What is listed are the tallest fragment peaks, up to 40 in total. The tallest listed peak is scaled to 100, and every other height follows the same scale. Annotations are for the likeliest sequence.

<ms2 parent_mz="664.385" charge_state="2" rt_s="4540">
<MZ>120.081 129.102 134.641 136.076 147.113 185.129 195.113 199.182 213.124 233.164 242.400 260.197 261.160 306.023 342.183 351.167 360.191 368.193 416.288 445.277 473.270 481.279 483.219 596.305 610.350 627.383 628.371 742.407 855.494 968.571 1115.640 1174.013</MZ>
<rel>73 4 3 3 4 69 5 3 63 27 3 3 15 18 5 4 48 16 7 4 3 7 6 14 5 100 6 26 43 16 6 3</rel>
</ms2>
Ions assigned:
mz,ion
120.081,imm(F)
129.102,y(1)-18
147.113,y(1)
185.129,a(2)
195.113,b(2)-18
213.124,b(2)
233.164,internal-LF-28
260.197,y(2)
261.160,internal-LF
342.183,b(3)-18
360.191,b(3)
368.193,internal-PNGV
416.288,y(4)
481.279,internal-PNGVI
610.350,y(6)-17
627.383,y(6)
742.407,y(7)
855.494,y(8)
968.571,y(9)
1115.640,y(10)
Sequence: (ac)-GLFIIDPNGVIK
Confidence: fair, 80%
Next best: another sequence or form - speculative, 20%
Measured neutral mass: 1326.755 Da

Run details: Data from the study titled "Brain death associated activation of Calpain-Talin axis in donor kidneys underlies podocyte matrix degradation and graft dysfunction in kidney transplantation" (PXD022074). Biological source: Homo sapiens. Recorded for this sample: run type: fraction series; material: kidney cortex biopsy, pooled; fraction: gel slice 20. The sample was digested using trypsin. Note that the instrument was Q Exactive HF.